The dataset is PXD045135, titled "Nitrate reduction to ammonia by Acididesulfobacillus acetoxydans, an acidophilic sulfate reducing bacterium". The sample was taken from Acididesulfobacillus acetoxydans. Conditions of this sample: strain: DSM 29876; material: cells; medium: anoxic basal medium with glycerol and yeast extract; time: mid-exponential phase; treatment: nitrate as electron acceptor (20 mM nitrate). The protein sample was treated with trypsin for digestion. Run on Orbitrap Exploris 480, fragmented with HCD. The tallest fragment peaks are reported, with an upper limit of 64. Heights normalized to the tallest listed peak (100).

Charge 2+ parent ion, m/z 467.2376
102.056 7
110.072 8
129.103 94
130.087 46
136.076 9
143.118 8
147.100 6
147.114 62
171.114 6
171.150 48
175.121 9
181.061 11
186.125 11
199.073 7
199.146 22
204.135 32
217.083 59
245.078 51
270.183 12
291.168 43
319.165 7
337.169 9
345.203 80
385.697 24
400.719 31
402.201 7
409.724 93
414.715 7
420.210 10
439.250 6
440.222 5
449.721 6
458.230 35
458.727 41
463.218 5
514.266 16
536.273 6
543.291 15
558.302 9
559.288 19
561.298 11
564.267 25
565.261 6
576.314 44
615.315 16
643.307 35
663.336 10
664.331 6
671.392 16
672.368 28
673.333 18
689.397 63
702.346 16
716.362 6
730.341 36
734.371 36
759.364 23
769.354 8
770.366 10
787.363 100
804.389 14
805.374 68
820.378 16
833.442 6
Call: DEIRESGK
Posterior probability: 0.99
Modifications: none
Formula: C37H64N12O16
Explained intensity: 71%
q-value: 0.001
Species: Acididesulfobacillus acetoxydans
Measured neutral mass: 932.461 Da
Cleavage: one end was not made by the enzyme
Order not shown by the fragments: none
Interpreted peaks: 102.056 E immonium; 129.103 y1-H2O; 130.087 y1-NH3; 147.114 y1; 186.125 y2-H2O; 204.135 y2; 217.083 a2; 245.078 b2; 291.168 y3; 345.203 y6++; 400.719 y7-H2O++; 402.201 y4-H2O; 409.724 y7++; 420.210 y4; 458.230 parent-H2O++; 458.727 parent-NH3++; 514.266 b4; 558.302 y5-H2O; 559.288 y5-NH3; 576.314 y5; 615.315 a5; 643.307 b5; 671.392 y6-H2O; 672.368 y6-NH3; 689.397 y6; 702.346 a6; 730.341 b6; 759.364 a7; 769.354 b7-H2O; 787.363 b7